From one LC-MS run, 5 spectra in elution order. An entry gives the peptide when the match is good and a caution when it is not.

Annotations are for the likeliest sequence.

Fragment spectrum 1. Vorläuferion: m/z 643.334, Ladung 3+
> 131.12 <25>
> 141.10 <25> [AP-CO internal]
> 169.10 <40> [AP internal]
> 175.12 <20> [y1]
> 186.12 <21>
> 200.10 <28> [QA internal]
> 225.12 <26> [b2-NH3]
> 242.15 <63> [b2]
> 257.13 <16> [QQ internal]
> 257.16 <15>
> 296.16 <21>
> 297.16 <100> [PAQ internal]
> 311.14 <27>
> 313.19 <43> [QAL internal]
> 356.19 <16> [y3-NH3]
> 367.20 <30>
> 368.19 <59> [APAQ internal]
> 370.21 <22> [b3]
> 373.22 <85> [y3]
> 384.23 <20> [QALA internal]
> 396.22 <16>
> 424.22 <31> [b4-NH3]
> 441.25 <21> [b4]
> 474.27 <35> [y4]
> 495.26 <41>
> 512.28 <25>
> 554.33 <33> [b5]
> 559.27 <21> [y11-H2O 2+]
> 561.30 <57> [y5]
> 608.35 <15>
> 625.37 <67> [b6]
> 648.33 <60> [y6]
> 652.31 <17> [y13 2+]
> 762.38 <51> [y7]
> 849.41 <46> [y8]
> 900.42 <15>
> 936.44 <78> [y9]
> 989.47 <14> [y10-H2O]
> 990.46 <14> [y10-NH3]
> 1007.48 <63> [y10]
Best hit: LQQALAPAQASSNSSTPTR (confident, 99%)
Mods: none | Monoisotopic mass: 1926.9759 Da | Protein: Golgin subfamily A member 4 (GOLGA4, Q13439) | Observed mass: 1926.980 Da

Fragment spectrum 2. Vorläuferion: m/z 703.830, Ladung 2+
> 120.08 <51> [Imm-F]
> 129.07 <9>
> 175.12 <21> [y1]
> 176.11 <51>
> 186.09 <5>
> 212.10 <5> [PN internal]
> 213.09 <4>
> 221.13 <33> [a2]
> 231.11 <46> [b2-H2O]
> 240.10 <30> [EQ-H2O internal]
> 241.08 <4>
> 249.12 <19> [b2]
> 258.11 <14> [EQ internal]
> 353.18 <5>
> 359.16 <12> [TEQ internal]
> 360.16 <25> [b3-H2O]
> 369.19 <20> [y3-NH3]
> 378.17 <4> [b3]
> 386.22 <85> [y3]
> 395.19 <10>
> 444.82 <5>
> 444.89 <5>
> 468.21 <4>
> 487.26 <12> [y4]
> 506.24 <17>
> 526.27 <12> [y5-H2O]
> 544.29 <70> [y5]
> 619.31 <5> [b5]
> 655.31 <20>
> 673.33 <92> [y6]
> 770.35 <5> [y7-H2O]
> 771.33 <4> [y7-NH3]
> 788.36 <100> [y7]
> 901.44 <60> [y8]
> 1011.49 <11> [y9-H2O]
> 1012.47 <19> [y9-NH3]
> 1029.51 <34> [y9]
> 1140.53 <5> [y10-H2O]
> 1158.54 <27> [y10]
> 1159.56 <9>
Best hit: FTEQLDEGTPNR (confident, 99%)
Mods: none | Monoisotopic mass: 1405.6474 Da | Protein: Golgin subfamily A member 4 (GOLGA4, Q13439) | Observed mass: 1405.645 Da

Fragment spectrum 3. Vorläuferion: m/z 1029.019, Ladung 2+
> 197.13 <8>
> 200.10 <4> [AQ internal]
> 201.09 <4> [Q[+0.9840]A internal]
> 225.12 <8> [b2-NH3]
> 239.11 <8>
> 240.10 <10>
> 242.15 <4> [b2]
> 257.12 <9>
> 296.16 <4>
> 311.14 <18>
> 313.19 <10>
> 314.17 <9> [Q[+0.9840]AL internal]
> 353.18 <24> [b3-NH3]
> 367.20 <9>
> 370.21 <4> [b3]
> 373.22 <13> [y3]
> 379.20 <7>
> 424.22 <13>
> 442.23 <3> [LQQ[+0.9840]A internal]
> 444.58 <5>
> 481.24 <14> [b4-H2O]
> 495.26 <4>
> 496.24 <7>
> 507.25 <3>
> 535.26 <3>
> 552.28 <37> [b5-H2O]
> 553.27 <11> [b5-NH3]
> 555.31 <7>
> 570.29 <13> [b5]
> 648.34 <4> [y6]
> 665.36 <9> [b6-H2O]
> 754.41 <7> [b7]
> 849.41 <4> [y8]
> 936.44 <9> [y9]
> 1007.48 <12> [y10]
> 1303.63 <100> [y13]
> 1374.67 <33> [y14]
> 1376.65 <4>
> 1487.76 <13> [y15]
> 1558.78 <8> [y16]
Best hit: QLQQ[+0.9840]ALAPAQASSNSSTPTR (leaning, 80%); Q[+0.9840]LQQALAPAQASSNSSTPTR (doubtful, 15%)
Protein: Golgin subfamily A member 4 (GOLGA4, Q13439) | Observed mass: 2056.023 Da

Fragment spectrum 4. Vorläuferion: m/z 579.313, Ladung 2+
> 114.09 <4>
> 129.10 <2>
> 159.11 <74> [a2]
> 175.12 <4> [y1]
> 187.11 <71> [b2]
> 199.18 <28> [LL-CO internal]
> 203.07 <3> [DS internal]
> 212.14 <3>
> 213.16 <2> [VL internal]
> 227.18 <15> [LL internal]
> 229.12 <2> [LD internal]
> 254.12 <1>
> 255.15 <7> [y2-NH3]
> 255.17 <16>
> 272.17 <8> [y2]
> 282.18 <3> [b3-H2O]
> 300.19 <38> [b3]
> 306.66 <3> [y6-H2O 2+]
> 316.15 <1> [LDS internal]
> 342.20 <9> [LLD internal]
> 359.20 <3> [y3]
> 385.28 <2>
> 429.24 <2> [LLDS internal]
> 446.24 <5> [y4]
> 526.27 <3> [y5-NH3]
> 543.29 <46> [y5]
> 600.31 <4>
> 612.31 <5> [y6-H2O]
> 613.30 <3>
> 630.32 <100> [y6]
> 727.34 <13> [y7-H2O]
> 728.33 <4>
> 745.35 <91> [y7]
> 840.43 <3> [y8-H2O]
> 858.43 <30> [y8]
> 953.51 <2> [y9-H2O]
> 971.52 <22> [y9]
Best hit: SVLLDSPSSPR (confident, 99%)
Mods: none | Monoisotopic mass: 1156.6088 Da | Protein: LIM domain-containing protein 1 (LIMD1, Q9UGP4) | Observed mass: 1156.611 Da

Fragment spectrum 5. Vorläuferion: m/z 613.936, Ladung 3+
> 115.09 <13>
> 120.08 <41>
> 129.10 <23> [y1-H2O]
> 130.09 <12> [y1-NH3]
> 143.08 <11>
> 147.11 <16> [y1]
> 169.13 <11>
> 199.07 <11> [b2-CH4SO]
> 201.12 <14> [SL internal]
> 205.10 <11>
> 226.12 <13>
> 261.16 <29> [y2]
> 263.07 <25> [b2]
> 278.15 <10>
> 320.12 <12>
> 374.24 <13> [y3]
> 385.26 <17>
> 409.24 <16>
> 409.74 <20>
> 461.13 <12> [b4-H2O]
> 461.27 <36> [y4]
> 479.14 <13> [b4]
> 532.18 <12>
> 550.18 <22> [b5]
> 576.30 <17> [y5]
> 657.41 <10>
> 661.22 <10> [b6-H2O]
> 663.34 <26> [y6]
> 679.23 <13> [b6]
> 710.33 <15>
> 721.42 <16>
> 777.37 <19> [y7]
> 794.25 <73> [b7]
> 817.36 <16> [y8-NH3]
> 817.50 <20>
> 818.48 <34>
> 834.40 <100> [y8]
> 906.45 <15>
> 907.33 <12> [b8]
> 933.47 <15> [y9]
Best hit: M[+15.9949]DSEAEDLVGNSDSLNK (confident, 99%)
Mods: oxidation on M1 | Monoisotopic mass: 1838.7840 Da | Protein: Golgin subfamily A member 4 (GOLGA4, Q13439) | Observed mass: 1838.786 Da

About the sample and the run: The specimen is from Homo sapiens. MS/MS fragmentation: HCD.